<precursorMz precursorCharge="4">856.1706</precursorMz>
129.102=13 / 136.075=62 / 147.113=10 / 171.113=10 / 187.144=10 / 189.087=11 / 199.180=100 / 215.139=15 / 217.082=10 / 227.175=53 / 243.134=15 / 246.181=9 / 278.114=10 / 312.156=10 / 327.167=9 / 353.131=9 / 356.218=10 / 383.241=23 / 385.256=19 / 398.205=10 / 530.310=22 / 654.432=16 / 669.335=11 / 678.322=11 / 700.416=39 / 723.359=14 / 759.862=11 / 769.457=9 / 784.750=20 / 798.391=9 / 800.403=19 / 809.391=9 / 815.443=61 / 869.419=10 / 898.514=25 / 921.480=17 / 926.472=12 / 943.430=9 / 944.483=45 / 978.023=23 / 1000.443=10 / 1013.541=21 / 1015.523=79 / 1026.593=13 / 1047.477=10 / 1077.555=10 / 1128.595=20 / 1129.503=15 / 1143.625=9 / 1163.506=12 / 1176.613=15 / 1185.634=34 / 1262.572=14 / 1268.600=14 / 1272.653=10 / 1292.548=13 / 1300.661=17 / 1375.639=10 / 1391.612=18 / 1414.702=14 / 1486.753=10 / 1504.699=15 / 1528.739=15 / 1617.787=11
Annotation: y1 (147.113); y2 (246.181); y3 (383.241); y4 (530.310); y5³⁺ (215.139); y6 (700.416); y7 (815.443); y8 (944.483); y9 (1015.523); y10 (1128.595); y11 (1185.634); y12 (1300.661); y13 (1414.702); y14 (1528.739); b2 (227.175); b3 (356.218); b13²⁺ (678.322); b14²⁺ (759.862); b15 (1617.787); b15²⁺ (809.391); y1-H2O (129.102); y8-H2O (926.472); a2 (199.180); internal GL (171.113); internal ES-CO (189.087); internal ES (217.082); internal LE (243.134); internal YN (278.114); immonium Y (136.075)
Sequences that fit:
- ILESQSSSSHLADYVLYNNDGLAEN[Deamidated]GIFHVK | 99%
Mods: deamidation on N25
Precursor mass error: +1.7 ppm
Explained intensity: 61%
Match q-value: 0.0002
Protein: Alpha-mannosidase 2 (Man2a1, P27046)
Residues: 720-750
Organism: Mus musculus

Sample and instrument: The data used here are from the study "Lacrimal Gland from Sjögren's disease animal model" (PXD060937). Organism(s): Mus musculus. Protease used: trypsin. Setup: Orbitrap Fusion ETD, HCD.